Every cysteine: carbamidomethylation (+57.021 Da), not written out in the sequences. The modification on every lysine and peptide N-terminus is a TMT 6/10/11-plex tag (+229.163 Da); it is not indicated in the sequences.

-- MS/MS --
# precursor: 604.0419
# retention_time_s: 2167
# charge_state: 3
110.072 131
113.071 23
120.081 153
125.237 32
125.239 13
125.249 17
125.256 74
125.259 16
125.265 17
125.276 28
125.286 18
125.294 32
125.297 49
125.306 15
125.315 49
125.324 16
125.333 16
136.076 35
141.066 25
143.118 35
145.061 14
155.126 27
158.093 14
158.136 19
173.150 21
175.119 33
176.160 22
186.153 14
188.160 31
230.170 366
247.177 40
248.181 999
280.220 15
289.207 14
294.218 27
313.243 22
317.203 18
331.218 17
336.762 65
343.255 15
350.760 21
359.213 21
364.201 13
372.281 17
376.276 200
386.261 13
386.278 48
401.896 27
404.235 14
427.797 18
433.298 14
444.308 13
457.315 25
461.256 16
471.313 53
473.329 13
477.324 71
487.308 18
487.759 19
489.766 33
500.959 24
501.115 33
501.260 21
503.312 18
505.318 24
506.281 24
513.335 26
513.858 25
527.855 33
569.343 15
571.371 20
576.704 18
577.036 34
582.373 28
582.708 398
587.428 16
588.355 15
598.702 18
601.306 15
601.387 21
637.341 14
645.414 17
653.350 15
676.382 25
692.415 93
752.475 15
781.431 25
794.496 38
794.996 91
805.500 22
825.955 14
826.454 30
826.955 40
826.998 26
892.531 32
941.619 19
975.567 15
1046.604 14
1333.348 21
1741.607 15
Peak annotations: {"376.276": "y1+", "477.324": "y2+", "692.415": "y4+", "805.500": "y5+", "892.531": "y6+", "587.428": "b1+", "294.218": "b1++", "350.760": "b2++", "386.278": "b3++", "503.312": "b5++", "588.355": "y3-NH3+", "975.567": "y7-CH4SO+", "1046.604": "y8-CH4SO+", "941.619": "b5-CH4SO+", "582.708": "prec-CH4SO+++", "230.170": "whole tag"}
Suggested sequence: KIAM[+15.9949]SLSQTK
P(correct): 90%
Alternative assignments: n/a
Mods: oxidation on M4 | Intensity explained: 29% | Organism: Gadus morhua | Measured neutral mass: 1809.104 Da

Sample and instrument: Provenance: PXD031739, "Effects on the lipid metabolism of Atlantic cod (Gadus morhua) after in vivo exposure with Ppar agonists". The sample derives from Gadus morhua. Cleavage enzyme: trypsin. MS2 spectra: HCD, acquired on Q Exactive.